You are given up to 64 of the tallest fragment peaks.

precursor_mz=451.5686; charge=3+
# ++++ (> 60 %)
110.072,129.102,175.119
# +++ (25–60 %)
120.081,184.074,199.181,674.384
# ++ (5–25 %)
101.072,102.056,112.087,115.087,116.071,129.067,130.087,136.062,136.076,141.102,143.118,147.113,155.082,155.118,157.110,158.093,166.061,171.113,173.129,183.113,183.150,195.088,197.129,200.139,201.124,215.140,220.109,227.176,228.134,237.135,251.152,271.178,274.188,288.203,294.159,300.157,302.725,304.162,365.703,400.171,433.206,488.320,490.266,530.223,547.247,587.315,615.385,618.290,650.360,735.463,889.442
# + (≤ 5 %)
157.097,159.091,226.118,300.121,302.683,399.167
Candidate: NLVHGLTANEER (0.99)
Modifications: none; Chemical formula: C56H93N19O20; Intensity explained: 33%; Bond coverage: 7 of 11; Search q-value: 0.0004; Protein's organism: Neurospora crassa; Neutral mass: 1351.684 Da
Fragment annotation: imm E 102.056 | imm H 110.072 | imm R-NH3 112.087 | y1-H2O 157.110 | y1-NH3 158.093 | y1 175.119 | a2 200.139 | b2 228.134 | int. VHG 294.159 | y2 304.162 | y3 433.206 | y4-NH3 530.223 | y4 547.247 | y5 618.290 | y8 889.442

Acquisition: Species of origin: Neurospora crassa. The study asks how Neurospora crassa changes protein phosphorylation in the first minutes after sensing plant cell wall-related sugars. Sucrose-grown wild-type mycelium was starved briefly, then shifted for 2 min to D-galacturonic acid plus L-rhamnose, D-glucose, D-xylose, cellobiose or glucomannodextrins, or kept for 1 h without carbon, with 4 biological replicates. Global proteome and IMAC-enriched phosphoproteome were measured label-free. The sample: strain: FGSC 2489; genotype: wild type; medium: Vogel's salts, pre-grown on 2% sucrose; treatment: glucomannodextrins; dose: 2 mM; time: 2 minute; extract: IMAC phosphopeptide enrichment. Proteolysis: trypsin. Note that the instrument was Q Exactive.